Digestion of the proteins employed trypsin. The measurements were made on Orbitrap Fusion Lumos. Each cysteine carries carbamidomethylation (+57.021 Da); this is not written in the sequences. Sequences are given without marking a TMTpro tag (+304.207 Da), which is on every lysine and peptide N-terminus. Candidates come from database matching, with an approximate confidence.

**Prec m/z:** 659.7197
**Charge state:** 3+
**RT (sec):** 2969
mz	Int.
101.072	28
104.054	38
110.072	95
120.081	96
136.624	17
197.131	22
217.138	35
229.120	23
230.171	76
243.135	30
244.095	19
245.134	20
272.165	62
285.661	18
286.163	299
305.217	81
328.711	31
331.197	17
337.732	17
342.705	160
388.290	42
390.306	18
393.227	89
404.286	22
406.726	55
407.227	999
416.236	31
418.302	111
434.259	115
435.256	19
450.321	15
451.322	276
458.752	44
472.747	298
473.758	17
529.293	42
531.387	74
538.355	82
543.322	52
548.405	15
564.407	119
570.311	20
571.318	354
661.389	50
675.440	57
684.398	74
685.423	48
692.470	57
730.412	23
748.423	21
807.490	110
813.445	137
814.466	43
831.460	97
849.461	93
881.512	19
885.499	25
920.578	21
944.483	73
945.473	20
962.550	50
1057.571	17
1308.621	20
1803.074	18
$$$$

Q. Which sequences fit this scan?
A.
1. EHLEMLIDQLK: 0.99

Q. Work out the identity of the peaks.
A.
mz,ion
101.072,Q immonium
104.054,M immonium
110.072,H immonium
217.138,internal-ML-CO
229.120,internal-ID
243.135,internal-LE
244.095,internal-DQ
245.134,internal-ML
286.163,b(2)++
305.217,cleaved tag
342.705,b(3)++
407.227,b(4)++
434.259,b(1)
451.322,y(1)
472.747,b(5)++
529.293,b(6)++
543.322,a(2)
564.407,y(2)
571.318,b(2)
675.440,y(3)-NH3
684.398,b(3)
692.470,y(3)
807.490,y(4)
813.445,b(4)
920.578,y(5)
944.483,b(5)
1057.571,b(6)

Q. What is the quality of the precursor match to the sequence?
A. Theoretical m/z 659.7160; mass error +5.6 ppm.

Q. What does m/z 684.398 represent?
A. m/z 684.398 corresponds to b(3), i.e. the first 3 residues (EHL), charge 1+.